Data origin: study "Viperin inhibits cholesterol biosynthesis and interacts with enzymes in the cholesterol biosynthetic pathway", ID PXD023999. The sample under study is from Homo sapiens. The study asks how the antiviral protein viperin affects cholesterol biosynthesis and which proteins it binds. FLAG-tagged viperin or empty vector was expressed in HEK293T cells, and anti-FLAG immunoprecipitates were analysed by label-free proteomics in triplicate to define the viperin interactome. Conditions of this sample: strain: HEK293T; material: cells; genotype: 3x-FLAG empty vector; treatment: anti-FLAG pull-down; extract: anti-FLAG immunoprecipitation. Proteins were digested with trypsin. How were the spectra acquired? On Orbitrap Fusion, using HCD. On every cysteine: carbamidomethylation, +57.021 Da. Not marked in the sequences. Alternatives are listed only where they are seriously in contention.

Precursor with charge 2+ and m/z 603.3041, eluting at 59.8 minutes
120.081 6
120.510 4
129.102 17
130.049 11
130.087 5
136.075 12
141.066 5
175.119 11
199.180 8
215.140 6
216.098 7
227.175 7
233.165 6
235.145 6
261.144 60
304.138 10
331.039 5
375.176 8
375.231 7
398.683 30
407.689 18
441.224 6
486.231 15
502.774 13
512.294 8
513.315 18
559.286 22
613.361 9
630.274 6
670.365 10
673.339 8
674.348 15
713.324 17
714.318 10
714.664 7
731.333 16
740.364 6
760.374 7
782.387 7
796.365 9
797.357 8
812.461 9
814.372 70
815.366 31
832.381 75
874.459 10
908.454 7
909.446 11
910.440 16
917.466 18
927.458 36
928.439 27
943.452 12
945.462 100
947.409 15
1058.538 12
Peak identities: 261.144 y2; 486.231 b5; 630.274 b7; 731.333 b8; 832.381 b9; 945.462 b10; 1058.538 b11; 130.049 y1-H2O; 713.324 b8-H2O; 814.372 b9-H2O; 815.366 b9-NH3; 407.689 b9-H2O^2; 927.458 b10-H2O; 928.439 b10-NH3; 917.466 a10; 199.180 int(LL-CO); 215.140 int(TL); 216.098 int(ASG); 227.175 int(LL)
Candidate peptides: {"KDGNASGTTLLE": "near certain, 99%"}
PTMs: none
Elemental formula: C49H84N14O21
Calculated mass: 1204.5935 Da
Error: +0.1 ppm
Bonds covered: 6 of 11
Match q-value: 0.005
Order not shown by the fragments: K1-A5, S6-G7